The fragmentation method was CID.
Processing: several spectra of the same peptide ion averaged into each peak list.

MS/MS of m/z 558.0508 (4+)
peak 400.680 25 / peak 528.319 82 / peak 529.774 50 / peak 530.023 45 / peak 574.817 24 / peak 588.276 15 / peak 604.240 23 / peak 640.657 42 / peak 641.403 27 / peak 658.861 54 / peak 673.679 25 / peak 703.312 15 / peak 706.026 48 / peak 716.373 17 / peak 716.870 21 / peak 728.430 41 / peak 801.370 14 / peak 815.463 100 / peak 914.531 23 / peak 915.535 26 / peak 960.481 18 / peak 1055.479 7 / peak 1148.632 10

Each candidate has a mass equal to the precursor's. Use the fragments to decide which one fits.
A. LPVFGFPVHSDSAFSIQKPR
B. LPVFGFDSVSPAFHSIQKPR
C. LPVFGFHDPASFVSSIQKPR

Candidate C. b and y ions matched in the spectrum: 9 for A, 7 for B and 13 for C.

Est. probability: 0.99
Ions assigned:
528.319	y4
529.774	y19^4+
530.023	y19^4+ iso1
574.817	y10^2+
640.657	y17^3+
641.403	y5
658.861	y12^2+
673.679	y18^3+
706.026	y19^3+
716.373	y13^2+
716.870	y13^2+ iso1
728.430	y6
815.463	y7
914.531	y8
915.535	y8 iso1
960.481	y17^2+
1148.632	y10